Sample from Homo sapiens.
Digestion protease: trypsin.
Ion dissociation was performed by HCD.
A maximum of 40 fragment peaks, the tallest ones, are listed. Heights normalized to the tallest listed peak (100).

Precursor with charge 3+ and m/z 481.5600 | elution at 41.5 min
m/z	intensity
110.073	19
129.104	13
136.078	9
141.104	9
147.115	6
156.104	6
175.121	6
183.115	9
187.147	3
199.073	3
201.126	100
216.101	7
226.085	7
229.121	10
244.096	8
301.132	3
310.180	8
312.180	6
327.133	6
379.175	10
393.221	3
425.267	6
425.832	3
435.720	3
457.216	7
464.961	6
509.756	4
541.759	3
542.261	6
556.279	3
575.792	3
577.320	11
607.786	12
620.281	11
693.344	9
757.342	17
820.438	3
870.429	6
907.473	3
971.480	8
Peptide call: DLNETIHYM[Oxidation]YK [confident]
Elemental formula: C64H95N15O21S | Calculated mass: 1441.6548 Da | Share of listed intensity explained: 75% | Bond coverage: 8 of 10 | From protein: Legumain (LGMN, Q99538) | Species: Homo sapiens
Explained peaks: imm H = 110.073 | y1-H2O = 129.104 | imm Y = 136.078 | y1 = 147.115 | a2 = 201.126 | int NE-CO = 216.101 | int NE-H2O = 226.085 | b2 = 229.121 | int NE = 244.096 | int HY = 301.132 | y2 = 310.180 | y5^2 = 379.175 | y3-CH4SO = 393.221 | y6^2 = 435.720 | y3 = 457.216 | y8-H2O^2 = 541.759 | y9^2 = 607.786 | y4 = 620.281 | y5-CH4SO = 693.344 | y5 = 757.342 | y6 = 870.429 | y7-CH4SO = 907.473 | y7 = 971.480